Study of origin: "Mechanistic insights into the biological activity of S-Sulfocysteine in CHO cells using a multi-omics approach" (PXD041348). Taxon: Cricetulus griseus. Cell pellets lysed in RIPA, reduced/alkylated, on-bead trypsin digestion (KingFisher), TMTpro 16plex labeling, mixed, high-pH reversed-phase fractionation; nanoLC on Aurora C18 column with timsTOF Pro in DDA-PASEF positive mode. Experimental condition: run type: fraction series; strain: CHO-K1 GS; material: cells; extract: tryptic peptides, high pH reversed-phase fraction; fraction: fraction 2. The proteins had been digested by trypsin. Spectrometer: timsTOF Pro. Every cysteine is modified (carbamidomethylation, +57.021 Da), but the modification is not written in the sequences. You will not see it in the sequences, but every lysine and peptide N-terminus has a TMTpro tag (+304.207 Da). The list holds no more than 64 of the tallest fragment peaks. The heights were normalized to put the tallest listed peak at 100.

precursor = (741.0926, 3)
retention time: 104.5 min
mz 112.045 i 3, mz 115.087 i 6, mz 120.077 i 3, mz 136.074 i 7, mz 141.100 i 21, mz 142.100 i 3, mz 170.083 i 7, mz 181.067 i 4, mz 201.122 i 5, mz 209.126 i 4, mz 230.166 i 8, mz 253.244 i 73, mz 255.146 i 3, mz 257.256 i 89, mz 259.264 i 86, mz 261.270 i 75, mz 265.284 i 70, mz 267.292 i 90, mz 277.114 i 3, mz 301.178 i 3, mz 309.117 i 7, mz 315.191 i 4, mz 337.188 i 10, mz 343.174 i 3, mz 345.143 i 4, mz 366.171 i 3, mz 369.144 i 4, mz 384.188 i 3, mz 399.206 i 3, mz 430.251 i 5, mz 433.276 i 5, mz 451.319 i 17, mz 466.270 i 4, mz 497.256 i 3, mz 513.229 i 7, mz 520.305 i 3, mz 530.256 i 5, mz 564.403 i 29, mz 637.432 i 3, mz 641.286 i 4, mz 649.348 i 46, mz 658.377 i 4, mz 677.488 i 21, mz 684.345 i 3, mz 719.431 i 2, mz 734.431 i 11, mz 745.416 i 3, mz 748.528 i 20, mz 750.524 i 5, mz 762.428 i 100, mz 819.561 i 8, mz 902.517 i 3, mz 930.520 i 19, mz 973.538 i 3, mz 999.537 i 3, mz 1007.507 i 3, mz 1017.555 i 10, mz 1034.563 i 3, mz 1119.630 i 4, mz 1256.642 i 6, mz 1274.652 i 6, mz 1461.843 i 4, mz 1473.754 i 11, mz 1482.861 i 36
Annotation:
y1 +K 451.32
y2 +L 564.40
y3 +L 677.49
y4 +A 748.53
y5 +A 819.56
b2 +SQ 520.31
b3 +E 649.35
b4 +L 762.43
b6 +PA 930.52
b7 +S 1017.56
b9 +QE 1274.65
b11 +QA 1473.75
b7-H2O 999.54
b9-H2O 1256.64
a4 734.43
internal SQE 345.14
internal PASQ 384.19
internal PASQE 513.23
internal PASQEQ 641.29
Match: SQELPASQEQAALLK (prob. 99%)
Formula: C85[13C]14H167N21[15N]4O31
Error: -2.3 ppm
Bonds covered: 11 of 14
Protein match: Pericentrin (I79_006826, G3H8X7)
Protein positions: 889-903
Protein's organism: Cricetulus griseus